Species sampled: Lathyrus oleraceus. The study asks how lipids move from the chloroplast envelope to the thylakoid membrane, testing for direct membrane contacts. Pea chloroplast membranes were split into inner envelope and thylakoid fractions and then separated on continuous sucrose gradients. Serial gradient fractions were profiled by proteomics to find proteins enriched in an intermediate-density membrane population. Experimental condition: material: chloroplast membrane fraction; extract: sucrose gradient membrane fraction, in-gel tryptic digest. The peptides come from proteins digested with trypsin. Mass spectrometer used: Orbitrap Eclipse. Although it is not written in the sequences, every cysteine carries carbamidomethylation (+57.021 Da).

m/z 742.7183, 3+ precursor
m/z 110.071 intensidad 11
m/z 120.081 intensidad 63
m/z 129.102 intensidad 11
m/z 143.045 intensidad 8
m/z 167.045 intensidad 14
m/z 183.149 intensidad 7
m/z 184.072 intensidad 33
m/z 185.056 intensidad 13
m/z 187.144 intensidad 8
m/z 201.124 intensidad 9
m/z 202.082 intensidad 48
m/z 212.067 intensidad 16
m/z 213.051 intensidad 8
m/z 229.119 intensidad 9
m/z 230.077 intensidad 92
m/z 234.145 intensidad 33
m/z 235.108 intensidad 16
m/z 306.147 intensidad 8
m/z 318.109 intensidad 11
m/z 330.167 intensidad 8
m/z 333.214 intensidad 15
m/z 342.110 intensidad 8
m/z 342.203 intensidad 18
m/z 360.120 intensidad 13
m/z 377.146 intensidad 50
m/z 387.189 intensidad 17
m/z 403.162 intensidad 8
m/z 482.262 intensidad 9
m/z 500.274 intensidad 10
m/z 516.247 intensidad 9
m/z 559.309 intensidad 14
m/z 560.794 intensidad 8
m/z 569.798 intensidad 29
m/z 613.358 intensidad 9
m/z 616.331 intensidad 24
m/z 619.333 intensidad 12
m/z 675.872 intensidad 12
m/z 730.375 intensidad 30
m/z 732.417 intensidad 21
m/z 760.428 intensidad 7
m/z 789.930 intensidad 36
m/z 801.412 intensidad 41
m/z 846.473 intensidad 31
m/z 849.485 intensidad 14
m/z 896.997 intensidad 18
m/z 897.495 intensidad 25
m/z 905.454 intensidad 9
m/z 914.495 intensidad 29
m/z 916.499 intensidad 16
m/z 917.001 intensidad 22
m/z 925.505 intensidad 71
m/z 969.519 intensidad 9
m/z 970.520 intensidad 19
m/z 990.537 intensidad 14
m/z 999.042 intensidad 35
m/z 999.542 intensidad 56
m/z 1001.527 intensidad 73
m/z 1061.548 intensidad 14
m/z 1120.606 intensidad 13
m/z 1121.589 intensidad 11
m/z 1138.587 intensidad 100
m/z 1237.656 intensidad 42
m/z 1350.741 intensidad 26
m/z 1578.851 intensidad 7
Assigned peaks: 234.145 [y2 +SK], 333.214 [y3 +V], 559.309 [y5 +PE], 616.331 [y6 +G], 730.375 [y7 +N], 801.412 [y8 +A], 914.495 [y9 +L], 1001.527 [y10 +S], 1138.587 [y11 +H], 569.798 [y11++], 1237.656 [y12 +V], 619.333 [y12++], 1350.741 [y13 +L], 675.872 [y13++], 732.417 [y14++ +I], 1578.851 [y15 +D], 789.930 [y15++], 846.473 [y16++ +I], 896.997 [y17++ +T], 925.505 [y18++ +G], 999.042 [y19++ +F], 230.077 [b2 +ND], 377.146 [b3 +F], 129.102 [y1-H2O], 560.794 [y11-H2O++], 916.499 [y18-H2O++], 917.001 [y18-NH3++], 212.067 [b2-H2O], 213.051 [b2-NH3], 360.120 [b3-NH3], 202.082 [a2], 201.124 [internal SL], 229.119 [internal ID], 306.147 [internal FGT], 330.167 [internal TID], 342.203 [internal IDI], 387.189 [internal GTID], 110.071 [Imm-H], 120.081 [Imm-F], 897.495 [y17++ 13C], 999.542 [y19++ 13C]
Ranking: {"NDFGTIDILVHSLANGPEVSK": 0.99}
Modifications: none; Chemical formula: C98H156N26O33; Precursor error: +0.1 ppm; Share of listed intensity explained: 81%; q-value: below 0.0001; Source protein: Enoyl-[acyl-carrier-protein] reductase [NADH], chloroplastic (KIW84_034698, A0A9D4Y040); Protein's organism: Pisum sativum